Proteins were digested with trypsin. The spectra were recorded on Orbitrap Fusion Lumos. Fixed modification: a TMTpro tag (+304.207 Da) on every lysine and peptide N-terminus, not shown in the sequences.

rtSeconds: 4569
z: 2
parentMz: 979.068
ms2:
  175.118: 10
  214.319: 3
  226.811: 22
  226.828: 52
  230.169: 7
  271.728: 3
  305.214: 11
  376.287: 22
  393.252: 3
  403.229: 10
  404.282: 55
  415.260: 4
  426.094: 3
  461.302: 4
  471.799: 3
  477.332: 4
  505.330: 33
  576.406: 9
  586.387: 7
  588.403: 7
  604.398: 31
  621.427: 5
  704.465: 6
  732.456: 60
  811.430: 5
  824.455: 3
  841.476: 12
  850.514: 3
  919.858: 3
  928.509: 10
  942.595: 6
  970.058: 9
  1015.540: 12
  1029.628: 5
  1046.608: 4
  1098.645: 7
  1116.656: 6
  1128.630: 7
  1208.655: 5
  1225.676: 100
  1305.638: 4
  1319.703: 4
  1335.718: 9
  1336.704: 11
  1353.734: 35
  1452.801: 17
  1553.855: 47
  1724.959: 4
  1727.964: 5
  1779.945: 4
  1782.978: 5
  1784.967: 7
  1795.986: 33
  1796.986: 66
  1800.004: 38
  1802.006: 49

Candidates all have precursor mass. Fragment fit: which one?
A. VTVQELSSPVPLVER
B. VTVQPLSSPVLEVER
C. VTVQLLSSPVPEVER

Pick B, VTVQPLSSPVLEVER. Matched ions (b and y): 10 for A, 17 for B and 10 for C.

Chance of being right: 99%
Annotation: 175.118 = y(1); 305.214 = whole tag; 376.287 = a(1); 403.229 = y(3); 404.282 = b(1); 477.332 = a(2); 505.330 = b(2); 576.406 = a(3); 586.387 = b(3)-H2O; 604.398 = b(3); 704.465 = a(4); 732.456 = b(4); 824.455 = y(7)-NH3; 841.476 = y(7); 928.509 = y(8); 942.595 = b(6); 970.058 = prec-H2O 2+; 1015.540 = y(9); 1029.628 = b(7); 1098.645 = b(8)-H2O; 1116.656 = b(8); 1128.630 = y(10); 1208.655 = y(11)-NH3; 1225.676 = y(11); 1335.718 = y(12)-H2O; 1336.704 = y(12)-NH3; 1353.734 = y(12); 1452.801 = y(13); 1553.855 = y(14)